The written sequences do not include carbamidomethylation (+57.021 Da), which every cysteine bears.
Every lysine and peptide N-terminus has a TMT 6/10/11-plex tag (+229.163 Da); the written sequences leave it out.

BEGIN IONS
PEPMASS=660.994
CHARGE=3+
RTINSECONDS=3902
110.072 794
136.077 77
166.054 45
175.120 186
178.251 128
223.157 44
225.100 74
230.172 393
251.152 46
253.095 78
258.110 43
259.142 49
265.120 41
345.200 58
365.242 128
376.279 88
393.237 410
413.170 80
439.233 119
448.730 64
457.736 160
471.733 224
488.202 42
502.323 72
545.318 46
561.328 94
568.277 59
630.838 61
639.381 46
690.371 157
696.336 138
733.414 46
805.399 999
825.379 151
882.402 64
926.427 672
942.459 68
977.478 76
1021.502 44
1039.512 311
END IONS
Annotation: 175.120 = y1; 439.233 = y3; 568.277 = y4; 696.336 = y5; 825.379 = y6; 926.427 = y7; 1039.512 = y8; 393.237 = b1; 561.328 = b3; 690.371 = b4; 805.399 = b5; 942.459 = b6; 471.733 = b6++; 259.142 = y2-NH3; 1021.502 = y8-H2O; 365.242 = a1; 223.157 = int. HL-CO; 225.100 = int. DH-CO; 251.152 = int. HL; 253.095 = int. DH; 258.110 = int. EQ; 265.120 = int. YT; 413.170 = int. PAED; 488.202 = int. TEQE; 110.072 = immonium H; 136.077 = immonium Y; 230.172 = tag ion
Possible identities:
1. YPAEDHLTEQEYTR [99%]
PTMs: only the fixed ones
Monoisotopic mass: 1979.9428 Da
Intensity explained: 85%
Bonds covered: 11 of 13
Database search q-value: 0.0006
Protein's organism: Desulfitobacterium hafniense
Measured neutral mass: 1979.960 Da
Order not fixed by the main ion series: P2-A3, Y12-T13

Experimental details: Taxon: Desulfitobacterium hafniense DCB-2. The sample: strain: DCB-2; material: cells; extract: OFF-Gel peptide fraction; fraction: 01. Digestion enzyme: trypsin. These are HCD spectra acquired on Orbitrap Fusion Lumos.